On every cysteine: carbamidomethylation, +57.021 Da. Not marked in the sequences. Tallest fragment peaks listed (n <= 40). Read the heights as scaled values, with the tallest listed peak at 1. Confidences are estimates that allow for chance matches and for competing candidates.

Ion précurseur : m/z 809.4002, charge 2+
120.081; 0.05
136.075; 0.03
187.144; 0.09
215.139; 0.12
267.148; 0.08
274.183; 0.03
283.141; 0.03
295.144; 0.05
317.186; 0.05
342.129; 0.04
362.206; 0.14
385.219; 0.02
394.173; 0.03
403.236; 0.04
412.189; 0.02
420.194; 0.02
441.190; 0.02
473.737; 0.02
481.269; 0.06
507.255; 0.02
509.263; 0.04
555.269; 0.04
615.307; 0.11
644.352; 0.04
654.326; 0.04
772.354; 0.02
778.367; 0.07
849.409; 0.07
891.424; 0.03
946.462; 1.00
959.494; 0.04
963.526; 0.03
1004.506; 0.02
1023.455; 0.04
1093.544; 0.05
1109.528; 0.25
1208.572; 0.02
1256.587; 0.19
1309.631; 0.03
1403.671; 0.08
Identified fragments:
274.183  y2
403.236  y3
615.307  y5
778.367  y6
849.409  y7
946.462  y8
473.737  y8++
1109.528  y9
555.269  y9++
1256.587  y10
1403.671  y11
215.139  b2
362.206  b3
385.219  y3-H2O
654.326  b5-H2O
187.144  a2
267.148  int(FF-CO)
295.144  int(FF)
342.129  int(PDE)
120.081  Imm-F
136.075  Imm-Y
Putative IDs: {"TLFFYPAYPDEVR": "99%"}
PTMs: none
Elemental formula: C79H108N16O21
Calculated monoisotopic mass: 1616.7875 Da
Error: -1.0 ppm
Cleavages seen: 9 of 12
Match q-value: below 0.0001
Neutral mass: 1616.786 Da

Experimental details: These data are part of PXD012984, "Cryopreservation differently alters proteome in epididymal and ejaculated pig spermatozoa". Sample: Sus scrofa domesticus. Conditions of this sample: material: spermatozoa. The proteins were cleaved with trypsin. The instrument used was TripleTOF 5600.